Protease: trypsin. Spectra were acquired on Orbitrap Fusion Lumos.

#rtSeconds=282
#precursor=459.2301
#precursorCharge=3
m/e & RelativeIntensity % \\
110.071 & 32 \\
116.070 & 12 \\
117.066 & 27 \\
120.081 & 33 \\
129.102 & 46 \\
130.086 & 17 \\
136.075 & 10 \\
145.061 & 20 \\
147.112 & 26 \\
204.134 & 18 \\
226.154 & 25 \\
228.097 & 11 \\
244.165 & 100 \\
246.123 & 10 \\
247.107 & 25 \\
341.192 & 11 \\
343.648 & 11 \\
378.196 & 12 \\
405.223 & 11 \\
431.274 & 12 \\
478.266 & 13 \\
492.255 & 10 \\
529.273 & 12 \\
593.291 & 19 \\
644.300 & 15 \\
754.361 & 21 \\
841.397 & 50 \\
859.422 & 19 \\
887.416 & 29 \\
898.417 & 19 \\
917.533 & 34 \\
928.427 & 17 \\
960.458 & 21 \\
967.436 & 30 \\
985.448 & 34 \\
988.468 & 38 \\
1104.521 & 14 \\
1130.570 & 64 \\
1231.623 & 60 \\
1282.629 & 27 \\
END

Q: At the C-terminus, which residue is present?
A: Lysine (K).

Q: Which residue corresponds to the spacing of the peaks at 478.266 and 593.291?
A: Spacing 115.025 -> aspartate (D), residue mass 115.027.

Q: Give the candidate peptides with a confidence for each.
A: GSTFRPHDSFPK, probability 99%

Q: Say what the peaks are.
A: {"Imm-H": 110.071, "a2": 117.066, "Imm-F": 120.081, "y1-H2O": 129.102, "y1-NH3": 130.086, "b2": 145.061, "y1": 147.112, "y2-H2O": 226.154, "b3-H2O": 228.097, "y2": 244.165, "TFR internal": 405.223, "y4": 478.266, "y8²⁺": 492.255, "y5": 593.291, "b8": 898.417, "b9-H2O": 967.436, "b9": 985.448, "y9": 1130.570, "y10": 1231.623}

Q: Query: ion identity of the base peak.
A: The ion y2 accounts for m/z 244.165: the last 2 residues (PK), charge 1+.

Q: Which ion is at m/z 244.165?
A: At m/z 244.165 the ion is y2, which denotes the last 2 residues (PK), charge 1+.

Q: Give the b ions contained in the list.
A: b2, b8 and b9.

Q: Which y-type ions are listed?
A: y1, y2, y4, y5, y8, y9 and y10.